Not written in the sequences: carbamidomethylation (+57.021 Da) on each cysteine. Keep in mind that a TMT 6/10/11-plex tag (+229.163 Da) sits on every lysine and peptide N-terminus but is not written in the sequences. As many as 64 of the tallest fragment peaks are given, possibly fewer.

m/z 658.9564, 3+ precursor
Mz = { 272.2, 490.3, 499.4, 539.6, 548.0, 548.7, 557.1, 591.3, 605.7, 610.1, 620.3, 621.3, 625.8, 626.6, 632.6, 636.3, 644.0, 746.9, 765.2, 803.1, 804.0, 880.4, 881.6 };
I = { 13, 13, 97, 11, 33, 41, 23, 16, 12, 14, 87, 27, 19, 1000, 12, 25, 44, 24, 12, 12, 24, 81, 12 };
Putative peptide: YQDEDGPHDHS[Phospho]LPR
Assignment confidence: 90%
Calculated monoisotopic mass: 1973.8472 Da | Bonds covered: 3 of 13 | Organism: Mus musculus
Peak assignments:
m/z 499.4: y9-H3PO4 2+
m/z 548.7: y9 2+
m/z 557.1: y10-H3PO4 2+
m/z 591.3: y5-H3PO4
m/z 626.6: prec-H3PO4 3+
m/z 636.3: b3
m/z 644.0: b9 2+
m/z 746.9: b11-H3PO4 2+
m/z 880.4: b5
m/z 881.6: b5 isotope

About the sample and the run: Material from Mus musculus was analysed. Experimental condition: material: striatum; treatment: L-DOPA; extract: phosphopeptide enrichment (Fe-NTA). Digested with trypsin. For these measurements the instrument was Orbitrap Fusion and fragmentation was done by CID. Fragment tolerance: 0.5 m/z.